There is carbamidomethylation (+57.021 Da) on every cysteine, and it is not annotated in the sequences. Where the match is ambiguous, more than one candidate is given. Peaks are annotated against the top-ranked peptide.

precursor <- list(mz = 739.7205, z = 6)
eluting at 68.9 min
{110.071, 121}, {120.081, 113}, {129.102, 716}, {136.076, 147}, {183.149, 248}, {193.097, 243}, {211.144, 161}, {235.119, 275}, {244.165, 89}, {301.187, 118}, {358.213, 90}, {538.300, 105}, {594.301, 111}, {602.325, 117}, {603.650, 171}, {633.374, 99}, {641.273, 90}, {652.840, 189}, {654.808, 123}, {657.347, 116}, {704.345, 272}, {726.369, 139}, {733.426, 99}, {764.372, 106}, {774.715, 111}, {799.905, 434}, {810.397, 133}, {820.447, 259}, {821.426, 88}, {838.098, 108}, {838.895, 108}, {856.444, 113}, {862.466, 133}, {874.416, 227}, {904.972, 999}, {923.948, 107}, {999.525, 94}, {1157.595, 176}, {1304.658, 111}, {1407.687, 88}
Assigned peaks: 244.165 is y2 +PK; 301.187 is y3 +G; 733.426 is y7; 862.466 is y8 +E; 999.525 is y9 +H; 1157.595 is y11 +GT; 1304.658 is y12 +F; 652.840 is y12^2; 726.369 is y13^2 +F; 799.905 is y14^2 +F; 856.444 is y15^2 +I; 904.972 is y16^2 +P; 603.650 is y16^3; 820.447 is y22^3; 654.808 is b11^2; 1407.687 is b12 +V; 704.345 is b12^2; 810.397 is b14^2 +PD; 838.895 is b15^2 +G; 874.416 is b16^2 +A; 923.948 is b17^2 +V; 838.098 is b23^3; 129.102 is y1-18; 358.213 is y7-18^2; 193.097 is a2; 183.149 is int(LP-28); 211.144 is int(LP); 235.119 is int(PH); 538.300 is int(PPTNK); 110.071 is immonium H; 120.081 is immonium F; 136.076 is immonium Y
Plausible peptides:
1. GYPHWPARVDEVPDGAVKPPTNKLPIFFFGTHETAFLGPK (99%)
Modifications: none
Elemental formula: C211H306N52O54
Theoretical neutral mass: 4432.2797 Da
Error: -0.1 ppm

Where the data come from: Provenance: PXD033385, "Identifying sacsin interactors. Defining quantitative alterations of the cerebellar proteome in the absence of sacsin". Species listed for the study: Homo sapiens and Mus musculus. Conditions of this sample: strain: C57BL/6; material: cerebellum; genotype: wild type; extract: whole tissue lysate (8 M urea); method: Orbitrap Exploris 480. The sample was digested using trypsin. Fragmentation: HCD.